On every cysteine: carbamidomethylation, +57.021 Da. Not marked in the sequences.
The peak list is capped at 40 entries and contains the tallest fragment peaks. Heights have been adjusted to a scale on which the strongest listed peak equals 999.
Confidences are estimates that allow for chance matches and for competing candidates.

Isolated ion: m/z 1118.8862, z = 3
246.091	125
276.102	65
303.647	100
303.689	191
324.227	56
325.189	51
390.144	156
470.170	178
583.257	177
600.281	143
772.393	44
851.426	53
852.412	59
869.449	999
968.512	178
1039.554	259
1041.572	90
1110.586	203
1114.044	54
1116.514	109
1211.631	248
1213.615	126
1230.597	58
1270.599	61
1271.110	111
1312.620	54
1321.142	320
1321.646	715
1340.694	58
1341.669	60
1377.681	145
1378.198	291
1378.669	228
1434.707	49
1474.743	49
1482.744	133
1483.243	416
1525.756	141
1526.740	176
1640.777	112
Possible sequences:
  SGMNPLITN[Deamidated]SLVNRTDDNAETAAVPSYSFIR 0.35
  SGMNPLITNSLVN[Deamidated]RTDDNAETAAVPSYSFIR 0.25
  SGMNPLITNSLVNRTDDNAETAAVPSYSFIR with an M+1 precursor 0.20
  SGMNPLITNSLVNRTDDN[Deamidated]AETAAVPSYSFIR 0.10
Observed mass: 3353.637 Da
Fragment annotation under the best match: int MN (246.091), b3 (276.102), int PLI (324.227), int NPL (325.189), b4 (390.144), b5-NH3 (470.170), b6-NH3 (583.257), b6 (600.281), y6 (772.393), y7-H2O (851.426), y7-NH3 (852.412), y7 (869.449), y8 (968.512), y9 (1039.554), y10 (1110.586), y11 (1211.631), y22++ (1213.615), y23++ (1271.110), y24-H2O++ (1312.620), y24++ (1321.646), y12 (1340.694), y25++ (1378.198), y26++ (1434.707), y27-NH3++ (1474.743), y27++ (1483.243), y14 (1525.756), y15 (1640.777)

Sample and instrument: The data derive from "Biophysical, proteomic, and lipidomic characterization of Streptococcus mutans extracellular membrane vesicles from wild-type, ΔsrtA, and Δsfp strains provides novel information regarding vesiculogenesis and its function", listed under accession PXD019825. The biological material was derived from Streptococcus mutans serotype C. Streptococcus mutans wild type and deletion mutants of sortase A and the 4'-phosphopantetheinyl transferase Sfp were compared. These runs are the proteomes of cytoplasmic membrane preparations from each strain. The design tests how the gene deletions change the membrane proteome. Experimental condition: material: cytoplasmic membrane; medium: Terleckyj defined medium; genotype: wild type. Proteins were proteolysed with trypsin. Source instrument: Q Exactive HF.